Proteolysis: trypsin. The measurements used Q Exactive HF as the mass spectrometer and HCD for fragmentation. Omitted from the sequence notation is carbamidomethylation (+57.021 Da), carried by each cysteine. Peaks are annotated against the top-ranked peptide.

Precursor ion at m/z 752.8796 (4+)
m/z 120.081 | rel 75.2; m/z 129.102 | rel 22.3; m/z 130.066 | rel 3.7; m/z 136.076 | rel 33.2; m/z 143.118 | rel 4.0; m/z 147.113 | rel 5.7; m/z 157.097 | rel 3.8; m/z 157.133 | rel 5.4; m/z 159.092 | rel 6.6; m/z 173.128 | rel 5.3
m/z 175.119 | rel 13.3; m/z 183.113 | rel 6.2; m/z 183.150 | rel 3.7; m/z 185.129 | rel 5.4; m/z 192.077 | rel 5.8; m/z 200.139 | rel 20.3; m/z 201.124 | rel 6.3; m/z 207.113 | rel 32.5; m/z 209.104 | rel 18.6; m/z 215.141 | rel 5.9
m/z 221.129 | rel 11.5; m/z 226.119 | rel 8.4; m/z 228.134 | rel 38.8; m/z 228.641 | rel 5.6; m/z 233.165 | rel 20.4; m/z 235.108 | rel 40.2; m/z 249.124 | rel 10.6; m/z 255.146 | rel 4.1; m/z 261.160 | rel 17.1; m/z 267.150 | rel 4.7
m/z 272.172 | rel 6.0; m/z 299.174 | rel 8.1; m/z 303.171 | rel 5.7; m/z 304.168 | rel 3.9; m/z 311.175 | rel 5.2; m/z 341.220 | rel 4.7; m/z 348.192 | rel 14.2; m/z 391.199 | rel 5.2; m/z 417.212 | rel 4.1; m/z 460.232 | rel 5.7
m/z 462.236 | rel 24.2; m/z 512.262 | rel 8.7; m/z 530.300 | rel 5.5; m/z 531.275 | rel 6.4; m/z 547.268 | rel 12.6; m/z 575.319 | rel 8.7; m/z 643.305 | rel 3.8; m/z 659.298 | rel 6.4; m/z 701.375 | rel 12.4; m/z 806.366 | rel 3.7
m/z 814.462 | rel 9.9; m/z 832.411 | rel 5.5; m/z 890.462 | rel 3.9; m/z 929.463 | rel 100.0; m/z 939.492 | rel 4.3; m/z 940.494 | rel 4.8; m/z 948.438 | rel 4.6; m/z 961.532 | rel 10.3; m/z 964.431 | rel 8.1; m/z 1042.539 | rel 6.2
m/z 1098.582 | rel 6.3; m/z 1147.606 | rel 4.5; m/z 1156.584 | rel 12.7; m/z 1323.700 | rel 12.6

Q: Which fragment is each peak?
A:
y1	175.119
y2	272.172
y4	460.232
y5	531.275
y7	701.375
y8	814.462
y9	961.532
y10	1098.582
y12	1323.700
b2	209.104
b5	512.262
b6	659.298
b7	806.366
b9	964.431
y2-NH3	255.146
GLAG internal	299.174
FGV internal	304.168
imm F	120.081

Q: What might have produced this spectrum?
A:
  AHFGVM(ox)FTGVNLTFFPQHFLGLAGMPR (near certain)

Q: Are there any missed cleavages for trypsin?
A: There are none.

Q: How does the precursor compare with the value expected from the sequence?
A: Error -3.2 ppm vs. calculated m/z 752.8820.

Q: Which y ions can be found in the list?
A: y1, y2, y4, y5, y7, y8, y9, y10 and y12.